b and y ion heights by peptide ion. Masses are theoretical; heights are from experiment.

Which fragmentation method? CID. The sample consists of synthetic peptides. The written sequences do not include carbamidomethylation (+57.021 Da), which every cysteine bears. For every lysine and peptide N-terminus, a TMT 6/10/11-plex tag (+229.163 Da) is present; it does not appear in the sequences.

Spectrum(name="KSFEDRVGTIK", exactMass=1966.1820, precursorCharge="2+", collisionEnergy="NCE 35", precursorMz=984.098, mz=[376.276, 489.360, 587.428, 590.407, 611.353, 647.429, 674.460, 689.398, 690.888, 739.922, 746.497, 796.464, 821.529, 902.598, 950.571, 1017.625, 1065.598, 1146.668, 1221.699, 1293.736, 1320.768, 1377.789, 1380.768, 1478.837, 1591.921], ab=[11, 3, 13, 3, 2, 10, 3, 2, 2, 5, 8, 13, 5, 100, 26, 26, 86, 2, 4, 6, 4, 2, 13, 1, 6], assignment=["y1", "y2", "b1", "y3", "b6^2+", "y4", "b2", "b8^2+", "y10^2+", "b9^2+", "y5", "b10^2+", "b3", "y6", "b4", "y7", "b5", "y8", "b6", "y9", "b7", "b8", "y10", "b9", "b10"])

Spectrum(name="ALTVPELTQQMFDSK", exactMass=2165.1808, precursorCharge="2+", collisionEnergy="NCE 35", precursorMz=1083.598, mz=[376.276, 414.291, 463.308, 515.339, 578.335, 614.407, 725.403, 776.898, 826.432, 840.503, 856.444, 953.587, 984.502, 1054.635, 1112.561, 1182.693, 1213.608, 1310.752, 1326.693, 1441.792, 1455.735, 1552.788, 1588.861, 1651.856, 1703.888, 1752.904, 1865.988], ab=[4, 15, 34, 36, 5, 45, 8, 4, 2, 9, 9, 7, 7, 8, 4, 3, 13, 4, 9, 4, 3, 100, 3, 8, 19, 7, 3], assignment=["y1", "b2", "y2", "b3", "y3", "b4", "y4", "y11^2+", "y12^2+", "b6", "y5", "b7", "y6", "b8", "y7", "b9", "y8", "b10", "y9", "b11", "y10", "y11", "b12", "y12", "b13", "y13", "y14"])

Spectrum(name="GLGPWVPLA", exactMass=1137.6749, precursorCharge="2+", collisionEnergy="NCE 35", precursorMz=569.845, mz=[300.192, 399.260, 457.297, 554.350, 740.429, 839.498], ab=[60, 2, 2, 1, 3, 100], assignment=["y3", "y4", "b3", "b4", "b5", "b6"])

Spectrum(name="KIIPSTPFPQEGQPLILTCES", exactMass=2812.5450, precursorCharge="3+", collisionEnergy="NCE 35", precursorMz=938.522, mz=[350.760, 395.123, 407.302, 496.171, 499.344, 549.868, 587.428, 609.255, 671.929, 700.512, 720.455, 722.339, 784.484, 813.596, 835.423, 849.006, 877.516, 910.649, 941.546, 997.681, 1046.614, 1060.534, 1098.729, 1103.156, 1117.556, 1159.698, 1210.222, 1246.598, 1290.237, 1342.850, 1471.710, 1715.831], ab=[3, 4, 14, 6, 3, 9, 3, 14, 46, 4, 4, 7, 11, 12, 2, 16, 10, 19, 10, 1, 26, 2, 6, 100, 7, 46, 17, 3, 4, 8, 9, 2], assignment=["b2^2+", "y3", "b3^2+", "y4", "b5^2+", "b6^2+", "b1", "y5", "b8^2+", "b2", "b9^2+", "y6", "b10^2+", "b3", "y7", "b11^2+", "b12^2+", "b4", "b13^2+", "b5", "b15^2+", "y9", "b6", "b16^2+", "y10", "b17^2+", "b18^2+", "y11", "b19^2+", "b8", "y13", "y15"])

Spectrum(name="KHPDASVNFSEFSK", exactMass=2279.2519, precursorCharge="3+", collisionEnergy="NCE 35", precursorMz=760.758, mz=[294.218, 362.747, 376.276, 411.274, 463.308, 468.787, 487.263, 504.306, 544.285, 547.822, 587.428, 593.819, 597.356, 610.376, 637.335, 654.377, 672.854, 724.487, 727.911, 730.367, 739.419, 771.427, 778.893, 821.540, 826.451, 835.949, 847.423, 909.483, 936.567, 952.999, 973.519, 1007.604, 1087.562, 1186.631, 1193.704, 1273.663, 1344.700, 1556.779], ab=[1, 12, 27, 1, 23, 100, 3, 12, 2, 14, 11, 5, 29, 31, 2, 29, 5, 28, 55, 91, 89, 6, 5, 5, 38, 17, 5, 20, 5, 7, 13, 4, 19, 3, 3, 4, 11, 2], assignment=["b1^2+", "b2^2+", "y1", "b3^2+", "y2", "b4^2+", "y6^2+", "b5^2+", "y7^2+", "b6^2+", "b1", "y8^2+", "b7^2+", "y3", "y9^2+", "b8^2+", "y10^2+", "b2", "b9^2+", "y11^2+", "y4", "b10^2+", "y12^2+", "b3", "y5", "b11^2+", "y13^2+", "b12^2+", "b4", "b13^2+", "y6", "b5", "y7", "y8", "b7", "y9", "y10", "y12"])

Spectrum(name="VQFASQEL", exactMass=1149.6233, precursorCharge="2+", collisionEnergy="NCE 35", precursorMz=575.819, mz=[261.145, 329.239, 389.203, 457.297, 476.235, 547.272, 604.366, 675.403, 694.341, 762.435, 822.399, 890.493, 1019.536], ab=[25, 12, 12, 37, 50, 19, 25, 100, 19, 44, 6, 94, 12], assignment=["y2", "b1", "y3", "b2", "y4", "y5", "b3", "b4", "y6", "b5", "y7", "b6", "b7"])

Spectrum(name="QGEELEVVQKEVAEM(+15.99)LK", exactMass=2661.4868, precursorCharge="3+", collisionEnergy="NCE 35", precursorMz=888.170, mz=[358.229, 376.276, 415.250, 468.275, 489.360, 544.293, 636.395, 673.335, 711.426, 765.438, 775.455, 786.419, 799.961, 824.989, 836.475, 864.483, 874.523, 914.017, 915.462, 935.543, 939.045, 949.535, 995.587, 1014.057, 1014.531, 1060.108, 1064.586, 1087.574, 1113.599, 1124.629, 1144.116, 1153.140, 1241.657, 1421.844, 1549.902, 1598.915, 1827.026, 1898.063], ab=[15, 35, 4, 1, 18, 23, 10, 33, 9, 15, 11, 34, 32, 19, 51, 45, 9, 100, 57, 18, 4, 75, 20, 63, 85, 14, 12, 12, 32, 4, 32, 43, 13, 2, 1, 2, 1, 1], assignment=["b1", "y1", "b2", "y6^2+", "y2", "b3", "y3", "b4", "y8^2+", "y4", "y9^2+", "b5", "b10^2+", "y10^2+", "y5", "b11^2+", "y11^2+", "b12^2+", "b6", "y6", "y12^2+", "b13^2+", "y13^2+", "b14^2+", "b7", "y14^2+", "y7", "b15^2+", "b8", "y15^2+", "b16^2+", "y16^2+", "b9", "y8", "y9", "b10", "b12", "b13"])

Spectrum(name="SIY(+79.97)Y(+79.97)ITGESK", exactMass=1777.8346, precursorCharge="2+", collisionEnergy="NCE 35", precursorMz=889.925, mz=[317.202, 375.713, 376.276, 430.286, 463.308, 592.350, 649.372, 673.316, 731.827, 750.419, 863.504, 916.346, 1029.430, 1106.533, 1130.477, 1187.499, 1316.541, 1349.563, 1403.573, 1462.647], ab=[8, 2, 43, 17, 100, 17, 55, 9, 1, 64, 38, 16, 41, 10, 8, 7, 53, 18, 12, 7], assignment=["b1", "y5^2+", "y1", "b2", "y2", "y3", "y4", "b3", "y9^2+", "y5", "y6", "b4", "b5", "y7", "b6", "b7", "b8", "y8", "b9", "y9"])

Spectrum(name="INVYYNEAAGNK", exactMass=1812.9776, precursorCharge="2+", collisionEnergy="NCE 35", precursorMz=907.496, mz=[343.254, 376.276, 457.297, 490.319, 547.340, 548.285, 556.366, 618.377, 689.414, 719.429, 818.457, 882.492, 932.500, 996.535, 1095.563, 1125.578, 1196.615, 1258.627, 1267.652, 1324.673, 1357.695, 1438.716, 1471.738], ab=[31, 27, 65, 11, 60, 7, 69, 44, 74, 75, 30, 49, 56, 26, 85, 62, 44, 100, 40, 12, 23, 19, 79], assignment=["b1", "y1", "b2", "y2", "y3", "y8^2+", "b3", "y4", "y5", "b4", "y6", "b5", "y7", "b6", "y8", "b7", "b8", "y9", "b9", "b10", "y10", "b11", "y11"])

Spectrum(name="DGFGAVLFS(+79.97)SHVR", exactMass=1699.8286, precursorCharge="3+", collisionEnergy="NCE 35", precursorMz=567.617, mz=[175.119, 249.643, 274.187, 333.142, 345.197, 402.219, 406.676, 411.246, 463.218, 498.278, 512.752, 548.271, 549.287, 576.782, 606.308, 665.277, 677.346, 678.827, 714.332, 763.866, 776.414, 812.345, 889.498, 925.429, 1024.498, 1036.567], ab=[6, 2, 7, 2, 1, 2, 6, 7, 29, 15, 8, 20, 38, 2, 20, 25, 86, 29, 93, 19, 100, 28, 30, 16, 2, 2], assignment=["y1", "y4^2+", "y2", "y5^2+", "b1", "b2", "y6^2+", "y3", "y7^2+", "y4", "y8^2+", "y9^2+", "b3", "y10^2+", "b4", "y5", "b5", "y12^2+", "b11^2+", "b12^2+", "b6", "y6", "b7", "y7", "y8", "b8"])

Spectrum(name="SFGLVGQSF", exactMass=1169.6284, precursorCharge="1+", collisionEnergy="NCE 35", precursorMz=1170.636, mz=[464.271, 521.292, 537.267, 634.376, 707.372, 733.445, 790.466, 854.441, 918.525, 1005.557], ab=[16, 45, 1, 90, 1, 100, 34, 5, 94, 56], assignment=["b2", "b3", "y5", "b4", "y7", "b5", "b6", "y8", "b7", "b8"])

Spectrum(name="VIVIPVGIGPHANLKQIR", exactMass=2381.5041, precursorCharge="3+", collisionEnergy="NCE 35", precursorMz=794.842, mz=[288.203, 329.239, 387.263, 416.262, 442.323, 443.805, 500.827, 536.345, 541.391, 604.875, 653.401, 654.475, 656.421, 681.912, 691.940, 738.454, 748.961, 751.528, 766.965, 773.519, 805.503, 816.499, 850.596, 865.025, 886.604, 907.618, 921.567, 971.102, 984.132, 1000.646, 1020.702, 1027.644, 1048.161, 1071.684, 1077.723, 1104.703, 1208.743, 1305.795, 1362.817, 1532.922, 1729.043], ab=[1, 17, 2, 2, 21, 2, 2, 5, 42, 3, 25, 51, 16, 30, 5, 12, 10, 18, 38, 83, 3, 5, 8, 100, 5, 12, 30, 28, 6, 10, 11, 44, 6, 14, 19, 20, 4, 6, 11, 3, 5], assignment=["y2", "b1", "y4^2+", "y3", "b2", "y5^2+", "y6^2+", "y7^2+", "b3", "y8^2+", "y9^2+", "b4", "b11^2+", "y10^2+", "b12^2+", "y11^2+", "b13^2+", "b5", "y12^2+", "y4", "b14^2+", "y13^2+", "b6", "y14^2+", "y5", "b7", "y15^2+", "y16^2+", "b15^2+", "y6", "b8", "y17^2+", "b16^2+", "y7", "b9", "b17^2+", "y8", "y9", "y10", "y12", "y14"])